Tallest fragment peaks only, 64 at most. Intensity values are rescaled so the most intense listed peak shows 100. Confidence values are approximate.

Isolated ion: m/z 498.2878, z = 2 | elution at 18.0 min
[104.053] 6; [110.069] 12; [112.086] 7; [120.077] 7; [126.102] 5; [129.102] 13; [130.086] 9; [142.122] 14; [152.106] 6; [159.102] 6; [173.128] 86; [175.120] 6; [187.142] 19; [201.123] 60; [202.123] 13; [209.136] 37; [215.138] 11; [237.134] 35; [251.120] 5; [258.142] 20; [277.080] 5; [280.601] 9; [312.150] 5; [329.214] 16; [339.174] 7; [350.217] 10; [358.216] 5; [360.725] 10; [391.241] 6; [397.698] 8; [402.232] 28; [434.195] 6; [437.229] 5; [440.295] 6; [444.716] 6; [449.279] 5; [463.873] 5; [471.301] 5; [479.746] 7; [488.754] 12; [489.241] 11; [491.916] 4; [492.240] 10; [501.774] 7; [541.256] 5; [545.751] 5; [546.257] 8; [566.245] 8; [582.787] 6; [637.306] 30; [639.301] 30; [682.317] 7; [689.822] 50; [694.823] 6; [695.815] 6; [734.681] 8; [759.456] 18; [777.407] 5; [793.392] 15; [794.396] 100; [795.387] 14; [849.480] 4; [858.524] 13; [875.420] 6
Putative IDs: {"HVLDRSLR": "75%", "HVLATLGER": "15%"}
Neutral mass: 994.561 Da
Explained peaks (best match): 110.069 -> H immonium | 112.086 -> R-NH3 immonium | 175.120 -> y1 | 209.136 -> a2 | 237.134 -> b2 | 350.217 -> b3 | 358.216 -> y3-NH3 | 402.232 -> b7-H2O(2+) | 759.456 -> y6 | 858.524 -> y7

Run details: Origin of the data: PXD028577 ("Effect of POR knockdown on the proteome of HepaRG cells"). The sample is from Homo sapiens. Recorded for this sample: strain: HepaRG; material: differentiated HepaRG cells. The proteins were cleaved with trypsin. The instrument was 6550 iFunnel Q-TOF LC/MS.